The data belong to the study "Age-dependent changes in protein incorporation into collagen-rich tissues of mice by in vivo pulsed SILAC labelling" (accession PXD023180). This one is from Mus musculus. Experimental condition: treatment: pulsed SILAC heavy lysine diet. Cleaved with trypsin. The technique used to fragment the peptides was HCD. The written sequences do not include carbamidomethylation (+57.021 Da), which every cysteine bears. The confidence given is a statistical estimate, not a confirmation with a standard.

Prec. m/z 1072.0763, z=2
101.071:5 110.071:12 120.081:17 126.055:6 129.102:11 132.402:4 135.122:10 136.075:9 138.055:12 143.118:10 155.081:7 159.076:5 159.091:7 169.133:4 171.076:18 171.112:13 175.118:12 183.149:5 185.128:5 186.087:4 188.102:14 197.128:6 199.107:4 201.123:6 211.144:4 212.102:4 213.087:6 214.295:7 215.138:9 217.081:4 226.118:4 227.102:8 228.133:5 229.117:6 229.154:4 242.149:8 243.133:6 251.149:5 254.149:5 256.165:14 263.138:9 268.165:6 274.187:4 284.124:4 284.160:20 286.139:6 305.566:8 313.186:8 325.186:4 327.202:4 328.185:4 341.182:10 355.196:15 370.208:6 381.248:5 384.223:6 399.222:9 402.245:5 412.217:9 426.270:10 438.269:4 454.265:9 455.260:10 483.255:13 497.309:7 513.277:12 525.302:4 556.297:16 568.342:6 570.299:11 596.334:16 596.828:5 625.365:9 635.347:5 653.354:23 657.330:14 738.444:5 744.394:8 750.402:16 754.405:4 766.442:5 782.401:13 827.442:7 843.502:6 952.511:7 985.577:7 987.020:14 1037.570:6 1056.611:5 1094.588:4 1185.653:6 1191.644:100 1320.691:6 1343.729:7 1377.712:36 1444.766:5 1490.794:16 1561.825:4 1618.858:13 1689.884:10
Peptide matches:
- GLP[Oxidation]GIAGALGEPGPLGISGPP[Oxidation]GAR: likely
Measured neutral mass: 2142.138 Da
Ion assignments:
1191.644 → y(13)
1377.712 → y(15)
653.354 → b(8)
284.160 → b(3)
171.076 → P[Oxidation]G internal
596.334 → y(13)(2+)
1490.794 → y(16)
355.196 → P[Oxidation]GIA internal
256.165 → a(3)
657.330 → y(7)
987.020 → y(22)(2+)
483.255 → P[Oxidation]GIAGA internal
171.112 → b(2)
1618.858 → y(18)
175.118 → y(1)
513.277 → y(5)
570.299 → y(6)
341.182 → b(4)
1689.884 → y(19)
426.270 → a(5)
143.118 → a(2)
625.365 → a(8)
412.217 → P[Oxidation]GIAG internal
454.265 → b(5)
313.186 → a(4)
242.149 → GIA internal
227.102 → EP internal
952.511 → b(11)
497.309 → a(6)
155.081 → PG internal
827.442 → y(9)
1037.570 → y(11)
1320.691 → y(14)
201.123 → IS internal
268.165 → GPL internal
185.128 → IA internal
381.248 → PLGI internal
738.444 → a(9)
766.442 → b(9)
183.149 → PL-CO internal
635.347 → b(8)-H2O
1094.588 → y(12)
211.144 → PL internal
1561.825 → y(17)
284.124 → GEP internal
199.107 → EP-CO internal
325.186 → GPLG internal
525.302 → b(6)